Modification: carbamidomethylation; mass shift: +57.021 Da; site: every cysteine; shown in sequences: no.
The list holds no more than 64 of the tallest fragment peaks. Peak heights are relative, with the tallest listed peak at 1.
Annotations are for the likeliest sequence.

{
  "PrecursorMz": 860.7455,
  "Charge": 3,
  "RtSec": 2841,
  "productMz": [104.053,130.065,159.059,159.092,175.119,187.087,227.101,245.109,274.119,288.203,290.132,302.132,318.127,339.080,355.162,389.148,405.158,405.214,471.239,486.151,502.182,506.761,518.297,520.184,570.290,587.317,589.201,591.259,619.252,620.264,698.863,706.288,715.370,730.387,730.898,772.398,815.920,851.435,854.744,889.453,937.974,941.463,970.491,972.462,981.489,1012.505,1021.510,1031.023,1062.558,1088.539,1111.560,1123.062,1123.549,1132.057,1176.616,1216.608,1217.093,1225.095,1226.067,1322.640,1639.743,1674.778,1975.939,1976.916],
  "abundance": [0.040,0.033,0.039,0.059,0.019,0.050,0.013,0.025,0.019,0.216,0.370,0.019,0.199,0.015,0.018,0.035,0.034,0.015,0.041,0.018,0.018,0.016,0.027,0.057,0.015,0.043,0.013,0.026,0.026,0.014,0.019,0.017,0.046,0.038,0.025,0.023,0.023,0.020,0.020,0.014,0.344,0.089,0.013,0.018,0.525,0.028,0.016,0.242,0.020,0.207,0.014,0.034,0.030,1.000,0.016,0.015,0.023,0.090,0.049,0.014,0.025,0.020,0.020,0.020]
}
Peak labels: 175.119: y1+ +R, 288.203: y2+ +L, 587.317: y5+ +PSD, 715.370: y6+ +Q, 941.463: y8+ +PE, 471.239: y8++, 1012.505: y9+ +A, 506.761: y9++, 1111.560: y10+ +V, 698.863: y12++ +RE, 772.398: y13++ +F, 815.920: y14++ +S, 889.453: y15++ +F, 937.974: y16++ +P, 981.489: y17++ +S, 1031.023: y18++ +V, 1088.539: y19++ +D, 1132.057: y20++ +S, 1225.095: y21++ +W, 318.127: b2+ +MW, 405.158: b3+ +S, 520.184: b4+ +D, 619.252: b5+ +V, 706.288: b6+ +S, 1639.743: b14+, 570.290: y5-NH3+, 1123.062: y20-H2O++, 1123.549: y20-NH3++, 502.182: b4-H2O+, 290.132: a2+, 591.259: a5+, 854.744: parent-H2O+++, 227.101: PE internal, 274.119: WS internal, 355.162: PEQ internal, 389.148: WSD internal, 104.053: immonium M, 159.092: immonium W
Sequence: MWSDVSPFSFREVAPEQPSDLR
Posterior probability: 0.99
Mods: none | Neutral mass: 2579.215 Da

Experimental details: Experimental condition: run type: standard. The fragments were produced by HCD. These are synthetic peptides, not a digest.